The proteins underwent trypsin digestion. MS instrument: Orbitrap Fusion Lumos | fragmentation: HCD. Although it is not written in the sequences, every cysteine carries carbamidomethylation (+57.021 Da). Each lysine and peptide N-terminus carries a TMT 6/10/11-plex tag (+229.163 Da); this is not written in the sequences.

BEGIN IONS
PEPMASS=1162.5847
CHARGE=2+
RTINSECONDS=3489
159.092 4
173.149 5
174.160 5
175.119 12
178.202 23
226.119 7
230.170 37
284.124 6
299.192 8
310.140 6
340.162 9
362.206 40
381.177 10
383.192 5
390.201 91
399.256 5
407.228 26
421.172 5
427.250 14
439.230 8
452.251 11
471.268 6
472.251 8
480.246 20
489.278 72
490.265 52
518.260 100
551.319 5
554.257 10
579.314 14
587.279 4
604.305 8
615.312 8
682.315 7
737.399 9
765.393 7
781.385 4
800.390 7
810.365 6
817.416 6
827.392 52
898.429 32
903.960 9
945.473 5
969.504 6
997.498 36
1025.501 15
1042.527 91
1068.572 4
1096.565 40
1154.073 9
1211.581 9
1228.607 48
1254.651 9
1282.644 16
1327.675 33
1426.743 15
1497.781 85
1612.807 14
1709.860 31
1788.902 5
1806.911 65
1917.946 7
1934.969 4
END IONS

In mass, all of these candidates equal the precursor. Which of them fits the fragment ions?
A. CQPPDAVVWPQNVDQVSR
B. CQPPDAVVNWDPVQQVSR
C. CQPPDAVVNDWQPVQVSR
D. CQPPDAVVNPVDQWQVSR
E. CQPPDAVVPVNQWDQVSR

The answer is A, CQPPDAVVWPQNVDQVSR.

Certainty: 0.99
Labelled peaks: 159.09: imm W, 175.12: y1, 226.12: int. QP, 230.17: tag ion, 284.12: int. PDA, 310.14: int. PPD, 340.16: int. PQN, 362.21: a1, 381.18: int. PPDA, 383.19: int. PDAV, 390.20: b1, 439.23: int. PQNV, 471.27: y4-H2O, 472.25: y4-NH3, 480.25: int. PPDAV, 489.28: y4, 490.27: a2, 518.26: b2, 554.26: int. PQNVD, 579.31: int. PPDAVV, 587.28: y5-NH3, 604.31: y5, 615.31: b3, 682.32: int. PQNVDQ, 800.39: y7-NH3, 810.37: b5-NH3, 817.42: y7, 827.39: b5, 898.43: b6, 903.96: y16²⁺, 945.47: y8, 969.50: a7, 997.50: b7, 1025.50: y9-NH3, 1042.53: y9, 1068.57: a8, 1096.57: b8, 1154.07: p-NH3²⁺, 1211.58: y10-NH3, 1228.61: y10, 1254.65: a9, 1282.64: b9, 1327.68: y11, 1426.74: y12, 1497.78: y13, 1612.81: y14, 1709.86: y15, 1788.90: y16-H2O, 1806.91: y16, 1917.95: y17-NH3, 1934.97: y17